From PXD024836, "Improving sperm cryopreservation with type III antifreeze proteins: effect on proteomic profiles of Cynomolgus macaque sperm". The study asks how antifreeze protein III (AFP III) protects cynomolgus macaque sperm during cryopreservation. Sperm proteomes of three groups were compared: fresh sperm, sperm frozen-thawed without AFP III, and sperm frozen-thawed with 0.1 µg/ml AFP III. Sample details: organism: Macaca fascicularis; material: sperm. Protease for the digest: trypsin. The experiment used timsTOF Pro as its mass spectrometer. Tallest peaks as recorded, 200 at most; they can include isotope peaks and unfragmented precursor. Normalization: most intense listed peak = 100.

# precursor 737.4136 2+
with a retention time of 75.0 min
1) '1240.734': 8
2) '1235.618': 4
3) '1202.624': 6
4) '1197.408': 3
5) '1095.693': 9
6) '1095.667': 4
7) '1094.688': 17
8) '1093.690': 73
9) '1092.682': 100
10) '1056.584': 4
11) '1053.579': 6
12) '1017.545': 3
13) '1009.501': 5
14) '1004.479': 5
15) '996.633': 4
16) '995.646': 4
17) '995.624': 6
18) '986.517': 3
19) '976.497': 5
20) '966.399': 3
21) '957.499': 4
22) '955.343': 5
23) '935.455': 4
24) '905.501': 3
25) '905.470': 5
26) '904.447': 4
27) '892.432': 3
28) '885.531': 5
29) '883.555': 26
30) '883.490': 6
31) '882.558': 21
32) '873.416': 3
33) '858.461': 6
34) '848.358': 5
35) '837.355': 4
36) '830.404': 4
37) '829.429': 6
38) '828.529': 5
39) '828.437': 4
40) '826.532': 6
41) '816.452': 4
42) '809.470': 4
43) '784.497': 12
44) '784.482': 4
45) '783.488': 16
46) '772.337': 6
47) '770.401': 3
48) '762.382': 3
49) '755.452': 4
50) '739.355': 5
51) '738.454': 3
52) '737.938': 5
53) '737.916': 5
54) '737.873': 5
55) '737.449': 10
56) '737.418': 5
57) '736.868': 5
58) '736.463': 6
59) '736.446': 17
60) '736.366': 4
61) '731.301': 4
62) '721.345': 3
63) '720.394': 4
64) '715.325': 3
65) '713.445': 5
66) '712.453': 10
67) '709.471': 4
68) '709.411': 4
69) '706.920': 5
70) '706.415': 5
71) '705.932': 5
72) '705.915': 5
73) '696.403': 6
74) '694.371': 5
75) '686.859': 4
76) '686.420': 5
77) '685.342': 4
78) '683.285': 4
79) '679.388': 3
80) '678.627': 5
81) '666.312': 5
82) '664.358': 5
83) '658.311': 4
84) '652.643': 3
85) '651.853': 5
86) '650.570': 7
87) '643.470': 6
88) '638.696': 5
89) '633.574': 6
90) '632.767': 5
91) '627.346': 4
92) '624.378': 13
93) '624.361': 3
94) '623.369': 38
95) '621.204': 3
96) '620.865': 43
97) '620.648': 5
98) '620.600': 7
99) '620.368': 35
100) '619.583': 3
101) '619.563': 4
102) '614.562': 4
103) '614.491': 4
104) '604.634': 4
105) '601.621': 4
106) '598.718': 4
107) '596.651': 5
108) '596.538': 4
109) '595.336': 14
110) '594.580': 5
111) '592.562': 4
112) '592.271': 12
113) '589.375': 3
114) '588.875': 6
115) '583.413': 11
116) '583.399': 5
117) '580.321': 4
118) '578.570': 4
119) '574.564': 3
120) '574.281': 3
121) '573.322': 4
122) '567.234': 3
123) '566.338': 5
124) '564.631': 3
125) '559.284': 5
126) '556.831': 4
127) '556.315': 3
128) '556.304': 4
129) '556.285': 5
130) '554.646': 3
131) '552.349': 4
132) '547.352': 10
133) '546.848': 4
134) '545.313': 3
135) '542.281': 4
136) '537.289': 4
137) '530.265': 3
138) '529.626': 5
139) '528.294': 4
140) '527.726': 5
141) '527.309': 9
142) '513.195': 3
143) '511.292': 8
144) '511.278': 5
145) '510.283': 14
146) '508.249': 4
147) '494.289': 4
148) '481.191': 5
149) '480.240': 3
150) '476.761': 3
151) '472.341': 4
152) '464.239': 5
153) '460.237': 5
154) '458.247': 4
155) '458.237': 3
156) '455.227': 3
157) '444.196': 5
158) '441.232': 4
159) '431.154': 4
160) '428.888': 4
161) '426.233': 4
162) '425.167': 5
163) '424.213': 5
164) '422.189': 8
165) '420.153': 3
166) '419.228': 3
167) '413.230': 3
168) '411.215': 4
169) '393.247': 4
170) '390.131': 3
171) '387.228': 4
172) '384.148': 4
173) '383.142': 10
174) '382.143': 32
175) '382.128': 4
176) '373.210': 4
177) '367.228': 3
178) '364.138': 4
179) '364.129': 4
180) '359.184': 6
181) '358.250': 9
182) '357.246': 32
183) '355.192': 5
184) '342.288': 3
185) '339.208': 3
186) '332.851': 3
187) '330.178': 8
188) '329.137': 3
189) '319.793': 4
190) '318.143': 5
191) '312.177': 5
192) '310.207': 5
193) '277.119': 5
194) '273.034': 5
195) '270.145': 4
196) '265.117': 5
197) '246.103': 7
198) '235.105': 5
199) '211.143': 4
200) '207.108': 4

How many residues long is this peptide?
Peptide length = 13 residues.

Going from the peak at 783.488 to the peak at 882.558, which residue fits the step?
Peak-to-peak difference 99.070; matches valine (V), residue mass 99.068.

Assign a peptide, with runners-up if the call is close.
SFM(+15.99)PIVAELIPLK [near certain]

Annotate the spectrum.
a2 = 207.108, b2 = 235.105, PIV internal = 310.207, b3-CH4SO = 318.143, y3 = 357.246, y3 13C = 358.250, b3-H2O = 364.129, b3 = 382.143, y10++ = 546.848, y5 = 583.413, b5 = 592.271, y11++ = 620.368, y11++ 13C = 620.865, PIVAEL internal = 623.369, PIVAEL internal 13C = 624.378, b6-CH4SO = 627.346, y6 = 712.453, parent++ = 737.418, parent++ 13C = 737.916, b7 = 762.382, y7 = 783.488, y7 13C = 784.497, b8-H2O = 873.416, y8 = 882.558, y9 = 995.646, y10 = 1092.682, y10 13C = 1093.690, y10 13C2 = 1094.688, y10 13C3 = 1095.693

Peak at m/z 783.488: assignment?
The identity of the m/z 783.488 peak is y7: the last 7 residues (AELIPLK), charge 1+.

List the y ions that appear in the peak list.
y3, y5, y6, y7, y8, y9, y10 and y11.